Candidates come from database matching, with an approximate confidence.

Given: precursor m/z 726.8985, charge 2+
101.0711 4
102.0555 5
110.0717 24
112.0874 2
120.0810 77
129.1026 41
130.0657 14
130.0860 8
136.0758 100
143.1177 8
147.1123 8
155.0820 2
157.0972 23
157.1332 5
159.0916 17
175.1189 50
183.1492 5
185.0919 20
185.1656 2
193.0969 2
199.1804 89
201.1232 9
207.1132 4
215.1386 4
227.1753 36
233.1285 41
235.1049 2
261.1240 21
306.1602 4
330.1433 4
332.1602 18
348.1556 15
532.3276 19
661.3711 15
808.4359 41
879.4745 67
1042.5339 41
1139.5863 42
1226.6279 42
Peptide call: LISPYAFELLMR 0.99
Elemental formula: C69H109N15O17S
Theoretical neutral mass: 1451.7847 Da
Precursor error: -1.5 ppm
Explained intensity: 84%
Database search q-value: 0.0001
Observed mass: 1451.782 Da
Stretches of unproven order: none
Fragment ions: 102.0555 Imm-E | 112.0874 Imm-R-NH3 | 120.0810 Imm-F | 136.0758 Imm-Y | 157.0972 internal SP-CO | 175.1189 y1 | 185.0919 internal SP | 199.1804 a2 | 201.1232 internal IS | 227.1753 b2 | 233.1285 internal PY-CO | 261.1240 internal PY | 306.1602 y2 | 330.1433 internal SPY-H2O | 332.1602 internal PYA | 348.1556 internal SPY | 532.3276 y4 | 661.3711 y5 | 808.4359 y6 | 879.4745 y7 | 1042.5339 y8 | 1139.5863 y9 | 1226.6279 y10

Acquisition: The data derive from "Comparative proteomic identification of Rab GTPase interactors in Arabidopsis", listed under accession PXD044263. Biological source: Arabidopsis thaliana. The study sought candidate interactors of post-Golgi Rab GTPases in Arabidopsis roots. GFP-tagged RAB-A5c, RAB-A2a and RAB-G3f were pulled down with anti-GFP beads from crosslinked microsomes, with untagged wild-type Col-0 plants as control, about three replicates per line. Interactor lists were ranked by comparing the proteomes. Recorded for this sample: strain: Col-0; material: roots; treatment: naphthyl acetic acid; dose: 5 µM; time: 3 days after treatment (17 days growth); medium: 0.3x Murashige and Skoog, 1% sucrose, liquid; extract: anti-GFP co-immunoprecipitation of crosslinked microsomes. Proteins were subjected to digestion with trypsin. The measurements were made on Q Exactive.